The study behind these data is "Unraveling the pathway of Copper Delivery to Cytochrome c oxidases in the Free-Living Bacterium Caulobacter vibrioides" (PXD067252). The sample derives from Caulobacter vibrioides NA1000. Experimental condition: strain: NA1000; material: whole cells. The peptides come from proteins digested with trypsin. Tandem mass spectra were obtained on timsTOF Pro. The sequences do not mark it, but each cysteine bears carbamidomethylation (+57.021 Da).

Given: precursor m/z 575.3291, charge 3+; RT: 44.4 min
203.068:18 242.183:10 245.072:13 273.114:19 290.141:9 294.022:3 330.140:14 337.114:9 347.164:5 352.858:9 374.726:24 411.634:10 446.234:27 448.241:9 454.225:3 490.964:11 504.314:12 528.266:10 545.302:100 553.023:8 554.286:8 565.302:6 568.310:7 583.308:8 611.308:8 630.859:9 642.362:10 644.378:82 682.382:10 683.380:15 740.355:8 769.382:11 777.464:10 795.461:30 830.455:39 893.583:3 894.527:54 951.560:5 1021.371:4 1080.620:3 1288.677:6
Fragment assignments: {"290.14": "y2", "347.16": "y3", "446.23": "y4", "545.30": "y5", "644.38": "y6", "830.46": "y7", "682.38": "b6", "795.46": "b7", "894.53": "b8", "1080.62": "b9", "330.14": "y3-NH3", "777.46": "b7-H2O", "630.86": "b11-H2O(2+)"}
Sequence: VIKPDELVWVVVGDR
Certainty: high, 99%
Chemical formula: C80H130N20O22
Bonds covered: 8 of 14
Protein: M16 family peptidase (CCNA_02661, A0A0H3CB39)
Position in protein: 896-910
Neutral mass: 1722.965 Da
Order not shown by the fragments: V1-E6, D14-R15